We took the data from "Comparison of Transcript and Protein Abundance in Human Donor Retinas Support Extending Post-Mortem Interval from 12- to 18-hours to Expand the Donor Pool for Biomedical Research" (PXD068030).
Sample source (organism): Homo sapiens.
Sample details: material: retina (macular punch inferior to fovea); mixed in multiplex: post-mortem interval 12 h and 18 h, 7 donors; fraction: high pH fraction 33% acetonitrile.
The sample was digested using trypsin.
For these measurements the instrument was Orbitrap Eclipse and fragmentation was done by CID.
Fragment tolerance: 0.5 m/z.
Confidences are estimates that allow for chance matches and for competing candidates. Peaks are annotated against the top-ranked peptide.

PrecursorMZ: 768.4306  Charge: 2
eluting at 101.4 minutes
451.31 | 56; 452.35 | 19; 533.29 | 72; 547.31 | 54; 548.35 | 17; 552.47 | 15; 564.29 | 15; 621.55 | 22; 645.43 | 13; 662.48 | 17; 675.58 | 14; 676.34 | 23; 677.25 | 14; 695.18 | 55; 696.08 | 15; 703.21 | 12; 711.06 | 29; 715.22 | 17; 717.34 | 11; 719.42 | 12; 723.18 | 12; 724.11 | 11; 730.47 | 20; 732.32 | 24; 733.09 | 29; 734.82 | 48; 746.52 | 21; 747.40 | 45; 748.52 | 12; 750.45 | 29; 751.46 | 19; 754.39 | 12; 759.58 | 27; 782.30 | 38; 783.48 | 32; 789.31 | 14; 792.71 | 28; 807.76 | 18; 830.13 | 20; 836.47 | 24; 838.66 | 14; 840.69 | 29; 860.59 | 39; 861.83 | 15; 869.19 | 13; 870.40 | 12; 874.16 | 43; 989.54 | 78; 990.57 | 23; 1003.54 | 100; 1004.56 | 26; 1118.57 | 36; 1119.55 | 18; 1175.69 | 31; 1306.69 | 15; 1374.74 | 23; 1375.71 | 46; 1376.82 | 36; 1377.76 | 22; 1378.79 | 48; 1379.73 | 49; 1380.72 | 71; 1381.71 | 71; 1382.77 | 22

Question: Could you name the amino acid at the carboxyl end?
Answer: R, arginine.

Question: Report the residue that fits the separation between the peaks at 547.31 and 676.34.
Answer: The residue mass of glutamate (E) is 129.04, which matches the gap of 129.03.

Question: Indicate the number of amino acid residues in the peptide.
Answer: Residues: 9.

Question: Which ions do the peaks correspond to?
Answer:
547.31,y3
676.34,y4
789.31,y5
1003.54,y7
1118.57,y8
533.29,b2
747.40,b4
860.59,b5
989.54,b6
1175.69,b7
719.42,a4
759.58,precursor-H2O++
548.35,y3 isotope
748.52,b4 isotope
990.57,b6 isotope
1004.56,y7 isotope
1119.55,y8 isotope

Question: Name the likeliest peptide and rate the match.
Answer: [TMTpro]-LDTLIEWWR
Reliability: secure
Not ruled out: none

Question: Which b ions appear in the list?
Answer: b2, b4, b5, b6 and b7.

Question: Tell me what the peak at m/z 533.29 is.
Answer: For m/z 533.29, the assignment is b2: the first 2 residues (LD), charge 1+.